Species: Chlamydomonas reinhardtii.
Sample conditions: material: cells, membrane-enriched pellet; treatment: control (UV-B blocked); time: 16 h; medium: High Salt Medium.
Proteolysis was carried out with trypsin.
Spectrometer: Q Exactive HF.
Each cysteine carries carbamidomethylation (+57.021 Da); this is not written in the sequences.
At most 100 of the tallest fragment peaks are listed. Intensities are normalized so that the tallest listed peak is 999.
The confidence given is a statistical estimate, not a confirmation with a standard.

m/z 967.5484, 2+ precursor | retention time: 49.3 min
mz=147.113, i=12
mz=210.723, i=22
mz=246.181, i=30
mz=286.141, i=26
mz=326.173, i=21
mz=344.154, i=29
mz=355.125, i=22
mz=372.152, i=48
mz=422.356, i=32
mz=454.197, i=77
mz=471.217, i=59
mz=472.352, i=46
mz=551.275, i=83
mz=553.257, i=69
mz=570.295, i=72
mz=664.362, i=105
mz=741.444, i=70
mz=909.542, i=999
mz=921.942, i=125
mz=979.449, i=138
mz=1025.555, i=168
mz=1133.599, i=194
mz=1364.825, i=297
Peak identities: 147.11 is y1 | 246.18 is y2 | 472.35 is y4 | 741.44 is y7 | 909.54 is y9 | 1364.83 is y13 | 372.15 is b4 | 471.22 is b5 | 570.30 is b6 | 1025.56 is b10 | 355.13 is b4-NH3 | 454.20 is b5-NH3 | 553.26 is b6-NH3 | 344.15 is a4 | 286.14 is internal GEV | 326.17 is internal PDL
Peptide: ANGEVVVDKIPAGPDLIVK, probability 90%
Modified residues: none
Formula: C87H148N22O27
Monoisotopic mass: 1933.0884 Da
Mass error: -3.2 ppm
Bonds covered: 8 of 18
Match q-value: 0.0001
Organism: Chlamydomonas reinhardtii